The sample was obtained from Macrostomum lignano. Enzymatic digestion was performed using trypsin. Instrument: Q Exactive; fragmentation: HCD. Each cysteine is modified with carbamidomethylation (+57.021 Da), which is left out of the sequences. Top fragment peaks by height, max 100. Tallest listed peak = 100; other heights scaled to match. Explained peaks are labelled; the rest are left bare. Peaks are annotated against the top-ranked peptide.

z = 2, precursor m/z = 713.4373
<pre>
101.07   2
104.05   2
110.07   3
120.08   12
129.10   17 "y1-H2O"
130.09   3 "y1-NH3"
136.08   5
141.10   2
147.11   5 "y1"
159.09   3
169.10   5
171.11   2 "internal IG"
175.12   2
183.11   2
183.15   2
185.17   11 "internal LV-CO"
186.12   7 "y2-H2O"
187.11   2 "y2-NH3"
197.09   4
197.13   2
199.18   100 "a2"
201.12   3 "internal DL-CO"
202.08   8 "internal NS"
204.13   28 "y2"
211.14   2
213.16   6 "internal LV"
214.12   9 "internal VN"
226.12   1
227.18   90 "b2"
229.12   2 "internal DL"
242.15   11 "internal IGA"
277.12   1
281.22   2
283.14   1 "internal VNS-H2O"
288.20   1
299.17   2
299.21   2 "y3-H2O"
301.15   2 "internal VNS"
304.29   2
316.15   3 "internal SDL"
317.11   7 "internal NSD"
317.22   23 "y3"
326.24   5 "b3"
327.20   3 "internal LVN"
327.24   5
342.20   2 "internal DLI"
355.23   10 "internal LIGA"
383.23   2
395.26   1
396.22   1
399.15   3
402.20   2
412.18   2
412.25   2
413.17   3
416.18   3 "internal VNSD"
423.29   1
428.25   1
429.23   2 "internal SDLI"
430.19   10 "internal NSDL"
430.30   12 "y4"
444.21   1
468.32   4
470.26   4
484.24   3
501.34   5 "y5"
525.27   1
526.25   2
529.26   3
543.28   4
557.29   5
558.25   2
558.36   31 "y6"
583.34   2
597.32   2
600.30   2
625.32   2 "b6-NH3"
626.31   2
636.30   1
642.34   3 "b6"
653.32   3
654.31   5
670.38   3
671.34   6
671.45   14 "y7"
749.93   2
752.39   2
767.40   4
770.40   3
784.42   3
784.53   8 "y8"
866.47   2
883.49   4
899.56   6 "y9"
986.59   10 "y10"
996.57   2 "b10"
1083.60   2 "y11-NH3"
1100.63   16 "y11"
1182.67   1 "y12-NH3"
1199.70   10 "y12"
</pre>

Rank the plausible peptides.
1. ILVNSDLIGAIIGK (99%)

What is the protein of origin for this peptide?
RRM domain-containing protein (BOX15_Mlig013926g3, A0A267FWW2), residues 152 to 165 (not unique: other genes encoding it, 5).